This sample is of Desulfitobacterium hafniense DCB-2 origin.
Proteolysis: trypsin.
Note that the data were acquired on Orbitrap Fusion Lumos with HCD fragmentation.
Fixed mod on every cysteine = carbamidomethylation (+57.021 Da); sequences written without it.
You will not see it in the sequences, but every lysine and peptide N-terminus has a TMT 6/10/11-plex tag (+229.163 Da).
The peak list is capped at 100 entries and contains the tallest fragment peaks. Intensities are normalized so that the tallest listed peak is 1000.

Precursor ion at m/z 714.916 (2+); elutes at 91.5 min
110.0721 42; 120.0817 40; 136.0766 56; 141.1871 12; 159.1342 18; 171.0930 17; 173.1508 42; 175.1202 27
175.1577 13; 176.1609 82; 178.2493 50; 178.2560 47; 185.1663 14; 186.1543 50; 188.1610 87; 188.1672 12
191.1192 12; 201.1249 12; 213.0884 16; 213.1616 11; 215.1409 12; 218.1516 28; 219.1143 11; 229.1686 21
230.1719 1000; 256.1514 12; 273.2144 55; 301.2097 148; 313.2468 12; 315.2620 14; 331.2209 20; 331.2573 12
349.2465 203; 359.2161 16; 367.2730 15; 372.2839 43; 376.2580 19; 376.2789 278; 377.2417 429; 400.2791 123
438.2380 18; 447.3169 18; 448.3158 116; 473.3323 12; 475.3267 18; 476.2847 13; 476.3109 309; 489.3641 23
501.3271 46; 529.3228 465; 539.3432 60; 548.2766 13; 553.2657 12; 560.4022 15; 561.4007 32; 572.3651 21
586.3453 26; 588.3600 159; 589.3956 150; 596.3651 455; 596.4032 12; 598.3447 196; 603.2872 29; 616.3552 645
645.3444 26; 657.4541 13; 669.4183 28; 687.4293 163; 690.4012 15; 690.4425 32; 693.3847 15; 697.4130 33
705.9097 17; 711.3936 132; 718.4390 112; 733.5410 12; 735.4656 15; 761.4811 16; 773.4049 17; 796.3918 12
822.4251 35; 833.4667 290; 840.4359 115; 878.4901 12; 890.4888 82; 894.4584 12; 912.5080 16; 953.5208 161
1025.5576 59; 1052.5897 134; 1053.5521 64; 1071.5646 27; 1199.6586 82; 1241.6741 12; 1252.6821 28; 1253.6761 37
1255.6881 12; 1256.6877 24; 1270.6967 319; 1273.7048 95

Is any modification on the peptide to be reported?
No modifications to list.

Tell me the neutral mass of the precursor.
The neutral mass is 1427.817 Da, from (m/z − 1.00728) × 2.

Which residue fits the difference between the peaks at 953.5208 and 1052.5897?
The residue matching the gap of 99.0689 is valine (V), residue mass 99.0684.

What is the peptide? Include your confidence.
FVLEDGYK
Probability correct: 0.99

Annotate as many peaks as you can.
376.2789 (y1), 539.3432 (y2), 596.3651 (y3), 711.3936 (y4), 840.4359 (y5), 953.5208 (y6), 1052.5897 (y7), 377.2417 (b1), 476.3109 (b2), 589.3956 (b3), 718.4390 (b4), 833.4667 (b5), 890.4888 (b6), 1053.5521 (b7), 693.3847 (y4-H2O), 822.4251 (y5-H2O), 349.2465 (a1), 448.3158 (a2), 561.4007 (a3), 690.4425 (a4), 1025.5576 (a7), 705.9097 (prec-H2O(2+)), 120.0817 (imm(F)), 136.0766 (imm(Y)), 230.1719 (whole tag)

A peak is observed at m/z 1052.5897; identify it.
Peak m/z 1052.5897 -> y7: the last 7 residues (VLEDGYK), charge 1+.

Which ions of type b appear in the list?
b1, b2, b3, b4, b5, b6 and b7.